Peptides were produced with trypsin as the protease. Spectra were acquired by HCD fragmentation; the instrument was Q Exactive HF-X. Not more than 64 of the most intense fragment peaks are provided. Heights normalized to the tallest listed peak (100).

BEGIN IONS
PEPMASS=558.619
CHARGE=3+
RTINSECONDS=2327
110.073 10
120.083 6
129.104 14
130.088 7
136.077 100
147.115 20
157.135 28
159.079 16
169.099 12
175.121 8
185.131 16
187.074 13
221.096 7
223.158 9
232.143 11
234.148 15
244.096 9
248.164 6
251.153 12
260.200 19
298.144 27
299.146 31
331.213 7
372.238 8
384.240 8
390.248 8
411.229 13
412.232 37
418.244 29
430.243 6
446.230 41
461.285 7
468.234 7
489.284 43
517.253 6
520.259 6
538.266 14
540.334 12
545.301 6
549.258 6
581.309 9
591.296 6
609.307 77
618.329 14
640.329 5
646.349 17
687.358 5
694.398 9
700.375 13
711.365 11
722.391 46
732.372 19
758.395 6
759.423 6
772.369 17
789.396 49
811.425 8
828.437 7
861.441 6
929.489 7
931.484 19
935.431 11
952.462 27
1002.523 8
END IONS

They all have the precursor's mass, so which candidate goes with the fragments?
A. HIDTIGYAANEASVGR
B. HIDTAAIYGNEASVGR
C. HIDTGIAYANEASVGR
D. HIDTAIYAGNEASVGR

B
For the b and y ions, the match counts are 8 for A, 13 for B, 8 for C and 10 for D.

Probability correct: 99%
Identified fragments: y1 (175.12), y2 (232.14), y3 (331.21), y4 (418.24), y5 (489.28), y6 (618.33), y7 (732.37), y8 (789.40), y9 (952.46), b2 (251.15), b5 (538.27), b6 (609.31), b7 (722.39), y8-NH3 (772.37), y9-NH3 (935.43), b5-H2O (520.26), b6-H2O (591.30), a2 (223.16), a6 (581.31), a7 (694.40), int. AI-CO (157.14), int. AS (159.08), int. AI (185.13), int. YG (221.10), int. NE (244.10), imm. H (110.07), imm. Y (136.08)